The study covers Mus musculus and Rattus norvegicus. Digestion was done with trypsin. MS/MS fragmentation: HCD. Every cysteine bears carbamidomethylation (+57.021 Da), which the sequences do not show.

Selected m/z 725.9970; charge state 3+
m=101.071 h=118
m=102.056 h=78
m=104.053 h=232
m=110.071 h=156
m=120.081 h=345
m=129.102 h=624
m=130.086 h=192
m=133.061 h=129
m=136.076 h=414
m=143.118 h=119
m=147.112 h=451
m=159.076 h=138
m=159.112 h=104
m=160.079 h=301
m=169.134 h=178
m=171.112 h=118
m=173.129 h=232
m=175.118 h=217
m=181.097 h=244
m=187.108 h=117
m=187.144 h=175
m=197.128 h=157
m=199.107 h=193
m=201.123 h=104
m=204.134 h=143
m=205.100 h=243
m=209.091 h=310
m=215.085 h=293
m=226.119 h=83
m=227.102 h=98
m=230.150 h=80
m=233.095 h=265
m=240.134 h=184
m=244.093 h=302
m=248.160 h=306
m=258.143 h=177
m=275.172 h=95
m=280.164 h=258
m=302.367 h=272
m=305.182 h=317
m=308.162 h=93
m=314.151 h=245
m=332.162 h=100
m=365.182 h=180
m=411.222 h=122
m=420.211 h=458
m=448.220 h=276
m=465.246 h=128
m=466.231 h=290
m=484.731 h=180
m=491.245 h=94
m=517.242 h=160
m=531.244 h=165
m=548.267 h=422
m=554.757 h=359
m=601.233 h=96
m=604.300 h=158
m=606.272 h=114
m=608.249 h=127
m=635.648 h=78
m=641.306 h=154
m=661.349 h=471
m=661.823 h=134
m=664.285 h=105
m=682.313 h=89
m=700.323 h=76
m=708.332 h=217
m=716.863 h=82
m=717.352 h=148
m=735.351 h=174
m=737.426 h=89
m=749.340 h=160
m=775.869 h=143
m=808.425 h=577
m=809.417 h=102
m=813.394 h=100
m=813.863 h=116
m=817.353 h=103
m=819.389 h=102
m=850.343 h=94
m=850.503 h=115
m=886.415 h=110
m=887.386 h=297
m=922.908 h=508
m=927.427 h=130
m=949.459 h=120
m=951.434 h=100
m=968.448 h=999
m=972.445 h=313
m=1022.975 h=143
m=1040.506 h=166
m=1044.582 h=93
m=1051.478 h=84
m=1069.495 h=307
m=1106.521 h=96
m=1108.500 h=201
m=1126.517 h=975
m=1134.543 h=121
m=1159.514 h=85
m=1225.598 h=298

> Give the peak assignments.
147.112 [y1+] | 204.134 [y2+] | 275.172 [y3+] | 491.245 [y5+] | 606.272 [y6+] | 850.343 [y8+] | 1106.521 [y10+] | 749.340 [y13++] | 813.863 [y14++] | 887.386 [y15++] | 922.908 [y16++] | 972.445 [y17++] | 1022.975 [y18++] | 682.313 [y18+++] | 233.095 [b2+] | 332.162 [b3+] | 129.102 [y1-H2O+] | 130.086 [y1-NH3+] | 187.108 [y2-NH3+] | 258.143 [y3-NH3+] | 215.085 [b2-H2O+] | 314.151 [b3-H2O+] | 205.100 [a2+] | 102.056 [imm. E] | 104.053 [imm. M] | 120.081 [imm. F]

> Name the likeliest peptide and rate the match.
MTVAFEFEDKKEDDESAGK [99%]
Probable co-eluting peptide: EPVGTCFLQDGTK, charge 2, m/z 726.35; its peaks: 227.102 [b2+] | 248.160 [y2+] | 305.182 [y3+] | 420.211 [y4+] | 548.267 [y5+] | 661.349 [y6+] | 808.425 [y7+] | 968.448 [y8+] | 1069.495 [y9+] | 1126.517 [y10+] | 1225.598 [y11+]